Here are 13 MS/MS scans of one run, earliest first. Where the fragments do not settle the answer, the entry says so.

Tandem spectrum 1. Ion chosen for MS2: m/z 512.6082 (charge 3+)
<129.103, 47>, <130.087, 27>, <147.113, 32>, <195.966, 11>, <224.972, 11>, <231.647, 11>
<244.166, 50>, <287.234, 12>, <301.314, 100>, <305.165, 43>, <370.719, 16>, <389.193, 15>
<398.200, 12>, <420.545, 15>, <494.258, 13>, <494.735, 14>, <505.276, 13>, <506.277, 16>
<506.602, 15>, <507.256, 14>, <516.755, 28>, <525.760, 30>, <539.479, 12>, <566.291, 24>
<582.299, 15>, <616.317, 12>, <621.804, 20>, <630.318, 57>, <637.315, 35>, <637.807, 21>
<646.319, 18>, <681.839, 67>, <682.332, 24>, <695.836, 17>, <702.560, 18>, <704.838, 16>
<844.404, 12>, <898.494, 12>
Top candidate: GSRQAHTGPSALQPK picked at isotope +1 [90%]
Ion assignments: 129.103 -> y(1)-H2O, 130.087 -> y(1)-NH3, 147.113 -> y(1), 244.166 -> y(2), 370.719 -> y(7)^2+, 389.193 -> b(8)-H2O^2+, 398.200 -> b(8)^2+, 506.277 -> p-H2O^3+, 506.602 -> p-NH3^3+, 516.755 -> b(11)-H2O^2+, 525.760 -> b(11)^2+, 582.299 -> b(12)^2+, 637.315 -> b(6), 637.807 -> b(13)-NH3^2+, 646.319 -> b(13)^2+, 898.494 -> y(9)

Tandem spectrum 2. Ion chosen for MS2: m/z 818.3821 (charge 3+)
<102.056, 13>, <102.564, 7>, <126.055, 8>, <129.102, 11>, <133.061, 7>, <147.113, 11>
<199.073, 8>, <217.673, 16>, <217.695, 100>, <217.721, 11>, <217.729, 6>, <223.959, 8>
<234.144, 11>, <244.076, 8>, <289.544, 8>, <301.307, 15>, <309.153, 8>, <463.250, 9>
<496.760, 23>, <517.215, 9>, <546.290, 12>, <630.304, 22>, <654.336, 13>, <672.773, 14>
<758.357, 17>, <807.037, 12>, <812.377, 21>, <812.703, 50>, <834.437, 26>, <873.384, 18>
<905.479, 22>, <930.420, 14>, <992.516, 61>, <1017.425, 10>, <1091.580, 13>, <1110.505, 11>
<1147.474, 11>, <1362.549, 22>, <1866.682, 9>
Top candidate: RCQEIQN[Deamidated]GSESEVSASQRTQSK [99%]
Ion assignments: 102.056 -> imm. E, 129.102 -> y(1)-H2O, 147.113 -> y(1), 234.144 -> y(2), 463.250 -> y(4), 496.760 -> y(9)^2+, 517.215 -> b(4), 546.290 -> y(10)^2+, 630.304 -> b(5), 654.336 -> y(12)^2+, 672.773 -> b(12)-H2O^2+, 758.357 -> b(6), 812.377 -> p-H2O^3+, 812.703 -> p-NH3^3+, 834.437 -> y(7), 873.384 -> b(7), 905.479 -> y(8), 930.420 -> b(8), 992.516 -> y(9), 1017.425 -> b(9), 1091.580 -> y(10), 1110.505 -> b(20)^2+, 1362.549 -> b(12)

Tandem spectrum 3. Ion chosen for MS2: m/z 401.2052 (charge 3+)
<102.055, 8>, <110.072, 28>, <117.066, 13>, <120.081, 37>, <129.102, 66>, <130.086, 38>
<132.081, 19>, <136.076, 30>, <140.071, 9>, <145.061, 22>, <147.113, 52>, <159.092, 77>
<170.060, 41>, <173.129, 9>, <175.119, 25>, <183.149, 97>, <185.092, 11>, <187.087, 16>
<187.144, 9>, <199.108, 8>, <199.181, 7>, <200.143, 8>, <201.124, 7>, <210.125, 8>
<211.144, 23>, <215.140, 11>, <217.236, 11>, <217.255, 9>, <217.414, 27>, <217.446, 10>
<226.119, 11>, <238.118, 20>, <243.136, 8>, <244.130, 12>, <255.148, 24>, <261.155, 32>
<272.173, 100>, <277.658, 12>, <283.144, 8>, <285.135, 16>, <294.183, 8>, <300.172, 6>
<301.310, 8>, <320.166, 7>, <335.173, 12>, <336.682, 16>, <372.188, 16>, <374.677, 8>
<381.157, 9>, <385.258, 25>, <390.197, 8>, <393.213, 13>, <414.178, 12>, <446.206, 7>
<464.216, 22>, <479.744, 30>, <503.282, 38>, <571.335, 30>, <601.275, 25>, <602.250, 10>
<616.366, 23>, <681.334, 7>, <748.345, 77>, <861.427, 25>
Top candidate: SGVPIFHEGMK [99%]
Peptide ends: one end was not made by the enzyme
Ion assignments: 102.055 -> imm. E, 110.072 -> imm. H, 117.066 -> a(2), 120.081 -> imm. F, 129.102 -> y(1)-H2O, 130.086 -> y(1)-NH3, 145.061 -> b(2), 147.113 -> y(1), 226.119 -> b(3)-H2O, 244.130 -> b(3), 320.166 -> y(8)^3+, 335.173 -> y(3), 374.677 -> y(6)^2+, 414.178 -> internal FHE, 446.206 -> y(4)-H2O, 464.216 -> y(4), 479.744 -> y(8)^2+, 601.275 -> y(5), 681.334 -> internal PIFHEG, 748.345 -> y(6), 861.427 -> y(7)

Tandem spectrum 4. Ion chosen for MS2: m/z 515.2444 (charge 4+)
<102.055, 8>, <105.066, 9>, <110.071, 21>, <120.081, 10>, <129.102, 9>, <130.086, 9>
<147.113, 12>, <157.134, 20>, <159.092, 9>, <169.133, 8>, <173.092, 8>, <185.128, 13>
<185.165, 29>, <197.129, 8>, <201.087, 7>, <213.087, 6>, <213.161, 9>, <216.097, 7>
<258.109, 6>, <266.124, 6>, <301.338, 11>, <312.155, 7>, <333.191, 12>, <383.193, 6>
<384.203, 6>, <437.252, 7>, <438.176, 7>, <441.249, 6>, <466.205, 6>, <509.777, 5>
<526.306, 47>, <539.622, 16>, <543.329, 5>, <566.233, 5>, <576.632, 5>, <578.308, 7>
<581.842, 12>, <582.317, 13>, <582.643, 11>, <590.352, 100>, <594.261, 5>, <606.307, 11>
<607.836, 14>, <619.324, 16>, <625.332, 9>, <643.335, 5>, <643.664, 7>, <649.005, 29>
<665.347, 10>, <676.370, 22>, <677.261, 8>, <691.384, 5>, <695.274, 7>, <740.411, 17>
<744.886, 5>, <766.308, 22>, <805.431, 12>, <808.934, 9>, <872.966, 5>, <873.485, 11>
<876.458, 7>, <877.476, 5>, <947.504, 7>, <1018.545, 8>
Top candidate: QEAEFGHFHESQSPIWK picked at isotope +1 [70%]
Ion assignments: 102.055 -> imm. E, 110.071 -> imm. H, 120.081 -> imm. F, 129.102 -> y(1)-H2O, 130.086 -> y(1)-NH3, 147.113 -> y(1), 159.092 -> imm. W, 258.109 -> b(2), 333.191 -> y(2), 526.306 -> y(4)-NH3, 543.329 -> y(4), 740.411 -> y(6)-H2O

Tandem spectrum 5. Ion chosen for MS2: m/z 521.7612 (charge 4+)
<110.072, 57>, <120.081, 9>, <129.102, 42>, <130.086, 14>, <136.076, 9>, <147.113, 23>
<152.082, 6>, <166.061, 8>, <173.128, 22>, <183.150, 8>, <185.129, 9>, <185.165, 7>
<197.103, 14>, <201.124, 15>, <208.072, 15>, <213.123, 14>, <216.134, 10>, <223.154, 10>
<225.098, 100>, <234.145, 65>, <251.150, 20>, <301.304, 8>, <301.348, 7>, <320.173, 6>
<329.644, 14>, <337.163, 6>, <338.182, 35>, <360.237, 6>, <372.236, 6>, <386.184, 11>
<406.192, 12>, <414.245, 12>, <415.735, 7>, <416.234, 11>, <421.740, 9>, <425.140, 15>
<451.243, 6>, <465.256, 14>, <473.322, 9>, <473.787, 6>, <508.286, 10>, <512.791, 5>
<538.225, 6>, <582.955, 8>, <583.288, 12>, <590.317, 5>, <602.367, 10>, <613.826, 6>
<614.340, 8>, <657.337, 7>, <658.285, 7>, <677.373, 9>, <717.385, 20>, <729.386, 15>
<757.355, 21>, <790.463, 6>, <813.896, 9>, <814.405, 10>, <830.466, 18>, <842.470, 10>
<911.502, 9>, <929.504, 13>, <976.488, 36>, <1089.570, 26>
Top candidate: SHLPYRFLPSDLHN[Deamidated]GDSK [85%]
Ion assignments: 110.072 -> imm. H, 120.081 -> imm. F, 129.102 -> y(1)-H2O, 130.086 -> y(1)-NH3, 136.076 -> imm. Y, 147.113 -> y(1), 197.103 -> a(2), 216.134 -> y(2)-H2O, 223.154 -> internal HL-CO, 225.098 -> b(2), 234.145 -> y(2), 251.150 -> internal HL, 320.173 -> b(3)-H2O, 329.644 -> y(6)^2+, 338.182 -> b(3), 386.184 -> y(7)^2+, 406.192 -> y(4), 425.140 -> internal HN[Deamidated]GD, 451.243 -> b(7)^2+, 582.955 -> y(15)^3+, 583.288 -> y(15)^3+ 13C, 657.337 -> b(11)^2+, 658.285 -> y(6), 677.373 -> internal PYRFL

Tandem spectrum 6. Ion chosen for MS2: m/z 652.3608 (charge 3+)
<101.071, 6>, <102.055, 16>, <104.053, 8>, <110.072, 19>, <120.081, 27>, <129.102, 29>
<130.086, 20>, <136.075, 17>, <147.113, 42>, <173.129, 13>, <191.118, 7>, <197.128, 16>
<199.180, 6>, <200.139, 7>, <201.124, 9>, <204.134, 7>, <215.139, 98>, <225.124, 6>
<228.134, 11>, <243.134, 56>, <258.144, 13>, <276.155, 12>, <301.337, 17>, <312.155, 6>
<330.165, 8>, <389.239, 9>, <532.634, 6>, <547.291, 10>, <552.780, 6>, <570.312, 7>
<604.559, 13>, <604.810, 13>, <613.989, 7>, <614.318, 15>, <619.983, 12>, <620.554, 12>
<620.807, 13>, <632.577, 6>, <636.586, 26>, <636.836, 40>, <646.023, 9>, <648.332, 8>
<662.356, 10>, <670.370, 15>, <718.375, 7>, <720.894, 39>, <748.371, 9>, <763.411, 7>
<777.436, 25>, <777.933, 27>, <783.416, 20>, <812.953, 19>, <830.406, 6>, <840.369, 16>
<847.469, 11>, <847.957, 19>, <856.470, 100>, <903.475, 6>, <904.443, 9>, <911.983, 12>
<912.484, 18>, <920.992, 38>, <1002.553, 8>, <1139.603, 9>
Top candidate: IESALTSLHQRISELEK picked at isotope +1 [99%]
Ion assignments: 101.071 -> imm. Q, 102.055 -> imm. E, 110.072 -> imm. H, 129.102 -> y(1)-H2O, 130.086 -> y(1)-NH3, 147.113 -> y(1), 173.129 -> internal SL-CO, 201.124 -> internal SL, 215.139 -> a(2), 225.124 -> b(2)-H2O, 243.134 -> b(2), 258.144 -> y(2)-H2O, 276.155 -> y(2), 312.155 -> b(3)-H2O, 330.165 -> b(3), 389.239 -> y(3), 570.312 -> y(9)^2+, 646.023 -> p-H2O^3+, 670.370 -> y(11)^2+, 720.894 -> y(12)^2+, 777.436 -> y(13)^2+, 777.933 -> y(13)^2+ 13C, 783.416 -> b(14)^2+, 812.953 -> y(14)^2+, 847.469 -> y(15)-H2O^2+, 847.957 -> y(15)-NH3^2+, 856.470 -> y(15)^2+, 911.983 -> y(16)-H2O^2+, 912.484 -> y(16)-NH3^2+, 920.992 -> y(16)^2+, 1002.553 -> y(8)

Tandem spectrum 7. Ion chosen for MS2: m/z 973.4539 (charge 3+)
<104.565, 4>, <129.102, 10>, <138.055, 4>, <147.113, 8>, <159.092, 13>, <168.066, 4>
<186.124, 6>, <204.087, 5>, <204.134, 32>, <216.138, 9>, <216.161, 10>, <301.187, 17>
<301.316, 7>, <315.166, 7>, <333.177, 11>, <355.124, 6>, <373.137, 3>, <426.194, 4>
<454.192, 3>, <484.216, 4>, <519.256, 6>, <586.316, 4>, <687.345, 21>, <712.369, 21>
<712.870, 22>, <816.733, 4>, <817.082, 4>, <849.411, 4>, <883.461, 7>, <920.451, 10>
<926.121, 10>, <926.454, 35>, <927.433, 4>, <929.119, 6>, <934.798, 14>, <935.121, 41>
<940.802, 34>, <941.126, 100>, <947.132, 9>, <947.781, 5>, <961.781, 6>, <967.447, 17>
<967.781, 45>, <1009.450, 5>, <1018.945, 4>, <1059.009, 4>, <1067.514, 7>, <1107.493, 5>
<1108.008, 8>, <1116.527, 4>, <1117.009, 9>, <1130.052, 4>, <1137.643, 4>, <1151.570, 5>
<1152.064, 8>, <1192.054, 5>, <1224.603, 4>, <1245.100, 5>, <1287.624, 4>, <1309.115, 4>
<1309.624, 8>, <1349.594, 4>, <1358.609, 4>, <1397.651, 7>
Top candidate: EQDVVQGWRETS[Phospho]PTRGEPVPAWEGK [65%]; alternatively EQDVVQGWRET[Phospho]SPTRGEPVPAWEGK [15%]
Same sequence; the site is what is uncertain.
Ion assignments, taking the likeliest candidate: 129.102 -> y(1)-H2O, 147.113 -> y(1), 159.092 -> imm. W, 186.124 -> y(2)-H2O, 204.134 -> y(2), 315.166 -> y(3)-H2O, 333.177 -> y(3), 355.124 -> b(3)-H2O, 373.137 -> b(3), 454.192 -> b(4)-H2O, 484.216 -> internal PAWE, 519.256 -> y(4), 687.345 -> y(6), 712.369 -> y(13)^2+, 712.870 -> y(13)^2+ 13C, 849.411 -> y(22)^3+, 883.461 -> y(8), 940.802 -> p-H3PO4^3+, 967.447 -> p-H2O^3+, 967.781 -> p-NH3^3+, 1009.450 -> b(17)-H2O^2+, 1067.514 -> b(19)-H3PO4^2+, 1107.493 -> b(19)-H2O^2+, 1151.570 -> b(21)-H3PO4^2+, 1152.064 -> b(21)-H3PO4^2+ 13C, 1309.115 -> b(23)-H3PO4^2+, 1309.624 -> b(23)-H3PO4^2+ 13C, 1349.594 -> b(23)-NH3^2+, 1397.651 -> b(12)-H3PO4

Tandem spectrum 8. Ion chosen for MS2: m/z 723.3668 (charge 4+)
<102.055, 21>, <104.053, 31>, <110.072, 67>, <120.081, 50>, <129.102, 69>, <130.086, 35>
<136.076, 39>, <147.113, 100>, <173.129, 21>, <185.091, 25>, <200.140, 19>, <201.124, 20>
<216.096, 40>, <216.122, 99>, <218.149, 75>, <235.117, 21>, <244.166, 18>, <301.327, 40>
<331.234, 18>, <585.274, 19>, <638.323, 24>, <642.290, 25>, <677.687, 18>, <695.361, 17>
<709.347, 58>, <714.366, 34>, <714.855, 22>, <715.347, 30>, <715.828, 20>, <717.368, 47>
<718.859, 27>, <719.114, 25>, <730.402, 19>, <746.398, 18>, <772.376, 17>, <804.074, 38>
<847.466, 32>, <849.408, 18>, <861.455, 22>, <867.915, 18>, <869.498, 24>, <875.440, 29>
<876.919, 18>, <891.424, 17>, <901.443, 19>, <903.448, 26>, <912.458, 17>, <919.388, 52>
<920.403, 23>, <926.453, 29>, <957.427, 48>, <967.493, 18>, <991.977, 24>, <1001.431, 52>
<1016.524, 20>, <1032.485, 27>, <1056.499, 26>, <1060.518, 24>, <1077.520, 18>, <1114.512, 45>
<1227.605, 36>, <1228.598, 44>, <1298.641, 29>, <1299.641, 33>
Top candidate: DAYRSGGPDLHNFISSGFVTLGRGHTK picked at isotope +1 [90%]
Ion assignments: 110.072 -> imm. H, 120.081 -> imm. F, 129.102 -> y(1)-H2O, 130.086 -> y(1)-NH3, 136.076 -> imm. Y, 147.113 -> y(1), 585.274 -> b(11)^2+, 642.290 -> b(12)^2+, 715.828 -> b(13)^2+, 718.859 -> p-NH3^4+, 719.114 -> p-NH3^4+ 13C, 730.402 -> y(14)^2+, 772.376 -> b(14)^2+, 869.498 -> y(8), 919.388 -> b(9), 1032.485 -> b(10)

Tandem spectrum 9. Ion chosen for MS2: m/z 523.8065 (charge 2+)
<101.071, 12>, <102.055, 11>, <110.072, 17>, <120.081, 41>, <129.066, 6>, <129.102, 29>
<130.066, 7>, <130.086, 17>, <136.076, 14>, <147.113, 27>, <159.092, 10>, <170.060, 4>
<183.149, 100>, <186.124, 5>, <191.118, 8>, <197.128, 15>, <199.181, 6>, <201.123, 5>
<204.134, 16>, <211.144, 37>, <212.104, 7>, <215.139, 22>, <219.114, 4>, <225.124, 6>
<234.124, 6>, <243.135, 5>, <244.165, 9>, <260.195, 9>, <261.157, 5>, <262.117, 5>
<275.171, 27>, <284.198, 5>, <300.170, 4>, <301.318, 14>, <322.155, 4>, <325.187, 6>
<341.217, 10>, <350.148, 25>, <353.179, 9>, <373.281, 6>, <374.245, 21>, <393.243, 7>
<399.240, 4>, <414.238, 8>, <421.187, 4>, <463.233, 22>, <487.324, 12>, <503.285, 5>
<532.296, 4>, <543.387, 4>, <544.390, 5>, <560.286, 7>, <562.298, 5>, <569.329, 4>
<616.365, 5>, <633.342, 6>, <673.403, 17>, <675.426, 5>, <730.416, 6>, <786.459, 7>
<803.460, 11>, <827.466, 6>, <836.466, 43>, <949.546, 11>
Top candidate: PIYWIVAGK [99%]
Ion assignments: 101.071 -> internal AG-CO, 129.066 -> internal AG, 129.102 -> y(1)-H2O, 130.086 -> y(1)-NH3, 136.076 -> imm. Y, 147.113 -> y(1), 159.092 -> imm. W, 183.149 -> a(2), 186.124 -> y(2)-H2O, 204.134 -> y(2), 211.144 -> b(2), 244.165 -> y(5)^2+, 275.171 -> y(3), 284.198 -> internal IVA, 300.170 -> internal WI, 322.155 -> internal YW-CO, 341.217 -> internal IVAG, 350.148 -> internal YW, 399.240 -> internal WIV, 463.233 -> internal IYW, 487.324 -> y(5), 560.286 -> b(4), 562.298 -> internal YWIV, 673.403 -> y(6), 836.466 -> y(7), 949.546 -> y(8)

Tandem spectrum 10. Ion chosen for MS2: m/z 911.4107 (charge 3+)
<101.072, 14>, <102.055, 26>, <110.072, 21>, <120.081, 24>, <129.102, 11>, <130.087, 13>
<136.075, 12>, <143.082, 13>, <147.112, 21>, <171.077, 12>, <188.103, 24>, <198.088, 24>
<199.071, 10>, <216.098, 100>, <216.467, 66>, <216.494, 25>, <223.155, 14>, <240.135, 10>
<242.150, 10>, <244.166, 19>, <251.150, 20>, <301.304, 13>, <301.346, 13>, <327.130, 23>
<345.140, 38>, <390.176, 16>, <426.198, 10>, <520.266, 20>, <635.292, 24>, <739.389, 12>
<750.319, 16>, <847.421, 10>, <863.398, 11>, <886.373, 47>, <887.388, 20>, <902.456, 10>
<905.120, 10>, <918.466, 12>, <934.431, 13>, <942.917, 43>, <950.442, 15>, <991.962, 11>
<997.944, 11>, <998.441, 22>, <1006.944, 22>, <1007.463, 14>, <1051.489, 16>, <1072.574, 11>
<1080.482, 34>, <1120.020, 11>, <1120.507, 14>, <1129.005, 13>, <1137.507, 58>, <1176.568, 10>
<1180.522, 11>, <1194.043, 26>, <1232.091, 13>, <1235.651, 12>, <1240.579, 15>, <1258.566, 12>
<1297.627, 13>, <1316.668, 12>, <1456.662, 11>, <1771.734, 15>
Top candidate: NTEINFQLGEEFEETSIDDRNCK picked at isotope +1 [99%]
Ion assignments: 101.072 -> imm. Q, 102.055 -> imm. E, 120.081 -> imm. F, 129.102 -> y(1)-H2O, 130.087 -> y(1)-NH3, 147.112 -> y(1), 188.103 -> a(2), 198.088 -> b(2)-H2O, 199.071 -> b(2)-NH3, 216.098 -> b(2), 242.150 -> internal QL, 327.130 -> b(3)-H2O, 345.140 -> b(3), 390.176 -> internal NFQ, 520.266 -> y(4), 635.292 -> y(5), 750.319 -> y(6), 863.398 -> y(7), 886.373 -> y(15)^2+, 942.917 -> y(16)^2+, 950.442 -> y(8), 997.944 -> y(17)-H2O^2+, 998.441 -> y(17)-NH3^2+, 1006.944 -> y(17)^2+, 1051.489 -> y(9), 1080.482 -> y(18)^2+, 1137.507 -> y(19)^2+, 1180.522 -> y(10), 1194.043 -> y(20)^2+, 1258.566 -> y(21)^2+, 1771.734 -> y(15)

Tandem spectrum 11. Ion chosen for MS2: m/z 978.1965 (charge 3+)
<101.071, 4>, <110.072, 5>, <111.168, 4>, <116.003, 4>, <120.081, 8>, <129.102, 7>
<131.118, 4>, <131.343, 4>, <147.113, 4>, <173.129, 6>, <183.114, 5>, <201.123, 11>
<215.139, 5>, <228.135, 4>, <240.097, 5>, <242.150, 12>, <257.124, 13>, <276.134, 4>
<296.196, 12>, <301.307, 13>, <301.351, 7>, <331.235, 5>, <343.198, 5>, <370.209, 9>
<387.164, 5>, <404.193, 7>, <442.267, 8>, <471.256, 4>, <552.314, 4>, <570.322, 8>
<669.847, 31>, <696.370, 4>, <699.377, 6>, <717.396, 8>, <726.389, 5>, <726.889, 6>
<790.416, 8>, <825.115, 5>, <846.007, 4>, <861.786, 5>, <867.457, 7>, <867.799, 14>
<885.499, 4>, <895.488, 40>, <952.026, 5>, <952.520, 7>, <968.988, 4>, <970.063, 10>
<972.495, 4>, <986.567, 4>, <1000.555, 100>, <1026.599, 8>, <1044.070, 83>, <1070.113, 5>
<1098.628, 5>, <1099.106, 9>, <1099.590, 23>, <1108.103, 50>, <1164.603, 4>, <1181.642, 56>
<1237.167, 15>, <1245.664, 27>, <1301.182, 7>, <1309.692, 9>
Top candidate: VTIQQFQSPLPIQIPSSQATRGPQPGR picked at isotope +1 [90%]
Ion assignments: 101.071 -> imm. Q, 120.081 -> imm. F, 173.129 -> a(2), 183.114 -> b(2)-H2O, 201.123 -> b(2), 215.139 -> internal TI, 242.150 -> internal IQ, 257.124 -> internal QQ, 276.134 -> internal QF, 296.196 -> b(3)-H2O, 343.198 -> internal TIQ, 370.209 -> internal IQQ, 404.193 -> internal QQF, 442.267 -> b(4), 471.256 -> internal TIQQ, 552.314 -> b(5)-H2O, 570.322 -> b(5), 669.847 -> y(13)^2+, 699.377 -> b(6)-H2O, 717.396 -> b(6), 726.389 -> y(14)^2+, 726.889 -> y(14)^2+ 13C, 790.416 -> y(15)^2+, 895.488 -> y(17)^2+, 952.026 -> y(18)^2+, 952.520 -> y(18)^2+ 13C, 1000.555 -> y(19)^2+, 1044.070 -> y(20)^2+, 1099.590 -> y(21)-NH3^2+, 1108.103 -> y(21)^2+, 1181.642 -> y(22)^2+, 1245.664 -> y(23)^2+, 1301.182 -> y(24)-NH3^2+, 1309.692 -> y(24)^2+

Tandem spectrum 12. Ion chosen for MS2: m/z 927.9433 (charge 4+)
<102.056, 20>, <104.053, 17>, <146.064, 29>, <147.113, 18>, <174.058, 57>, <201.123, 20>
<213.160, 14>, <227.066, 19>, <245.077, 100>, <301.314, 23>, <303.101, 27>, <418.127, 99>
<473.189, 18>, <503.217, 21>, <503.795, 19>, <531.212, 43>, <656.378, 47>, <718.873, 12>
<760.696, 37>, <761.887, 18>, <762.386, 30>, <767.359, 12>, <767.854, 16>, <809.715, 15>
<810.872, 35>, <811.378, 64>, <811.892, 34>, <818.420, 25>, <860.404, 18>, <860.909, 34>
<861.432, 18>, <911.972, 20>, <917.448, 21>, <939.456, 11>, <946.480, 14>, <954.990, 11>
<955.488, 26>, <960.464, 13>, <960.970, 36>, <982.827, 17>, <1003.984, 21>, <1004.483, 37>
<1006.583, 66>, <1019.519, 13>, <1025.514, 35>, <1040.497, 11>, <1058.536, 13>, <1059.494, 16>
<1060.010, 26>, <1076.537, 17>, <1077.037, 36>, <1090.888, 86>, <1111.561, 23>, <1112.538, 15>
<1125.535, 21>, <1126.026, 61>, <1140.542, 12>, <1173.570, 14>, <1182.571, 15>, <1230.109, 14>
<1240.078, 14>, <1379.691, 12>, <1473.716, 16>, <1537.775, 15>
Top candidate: ADRAGVLAGHDNRVSCLGVTDDGM[Oxidation]AVATGSWDSFLK picked at isotope +1 [60%]
Ion assignments: 104.053 -> imm. M, 147.113 -> y(1), 760.696 -> b(23)^3+, 809.715 -> b(24)^3+, 811.892 -> b(16)^2+, 939.456 -> y(8), 946.480 -> b(19)^2+, 1040.497 -> y(9), 1140.542 -> b(23)^2+

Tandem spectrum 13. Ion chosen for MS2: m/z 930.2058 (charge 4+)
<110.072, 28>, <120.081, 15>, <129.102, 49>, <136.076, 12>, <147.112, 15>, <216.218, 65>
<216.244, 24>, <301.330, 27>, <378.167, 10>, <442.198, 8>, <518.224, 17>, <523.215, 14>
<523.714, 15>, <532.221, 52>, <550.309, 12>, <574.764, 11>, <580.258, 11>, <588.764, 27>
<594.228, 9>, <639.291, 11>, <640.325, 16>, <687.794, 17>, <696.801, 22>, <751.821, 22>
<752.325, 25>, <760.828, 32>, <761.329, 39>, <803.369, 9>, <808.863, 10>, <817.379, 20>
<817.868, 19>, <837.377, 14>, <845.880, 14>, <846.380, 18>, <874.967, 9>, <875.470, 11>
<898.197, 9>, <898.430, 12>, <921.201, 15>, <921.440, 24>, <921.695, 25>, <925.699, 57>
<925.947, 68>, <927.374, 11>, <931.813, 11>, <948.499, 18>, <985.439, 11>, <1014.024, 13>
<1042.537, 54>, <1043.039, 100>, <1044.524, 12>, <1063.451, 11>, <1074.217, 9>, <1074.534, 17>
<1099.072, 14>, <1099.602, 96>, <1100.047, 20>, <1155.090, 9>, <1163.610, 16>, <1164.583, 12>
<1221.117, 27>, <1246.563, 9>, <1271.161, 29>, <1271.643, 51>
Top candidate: EGSSHNWQHITDQIGMFCFTGLKPEQVERLTK picked at isotope +1 [85%]
Ion assignments: 110.072 -> imm. H, 120.081 -> imm. F, 129.102 -> y(1)-H2O, 147.112 -> y(1), 523.215 -> b(9)-H2O^2+, 523.714 -> b(9)-NH3^2+, 532.221 -> b(9)^2+, 550.309 -> y(9)^2+, 580.258 -> b(10)-NH3^2+, 588.764 -> b(10)^2+, 594.228 -> b(6)-H2O, 639.291 -> b(11)^2+, 687.794 -> b(12)-H2O^2+, 696.801 -> b(12)^2+, 751.821 -> b(13)-H2O^2+, 752.325 -> b(13)-NH3^2+, 760.828 -> b(13)^2+, 761.329 -> b(13)^2+ 13C, 808.863 -> b(14)-NH3^2+, 817.379 -> b(14)^2+, 837.377 -> b(15)-NH3^2+, 845.880 -> b(15)^2+, 846.380 -> b(15)^2+ 13C, 874.967 -> y(15)^2+, 875.470 -> y(15)^2+ 13C, 925.699 -> p-NH3^4+, 925.947 -> p-NH3^4+ 13C, 948.499 -> y(16)^2+, 1014.024 -> y(17)^2+, 1042.537 -> y(18)^2+, 1043.039 -> y(18)^2+ 13C, 1099.072 -> y(19)^2+, 1099.602 -> y(9), 1271.161 -> y(22)^2+

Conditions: Species sampled: Mus musculus. Sample details: strain: C57BL/10J; extract: SDS lysate, MED FASP LysC and trypsin digest. Proteins were digested with trypsin. For these measurements the instrument was Q Exactive HF and fragmentation was done by HCD.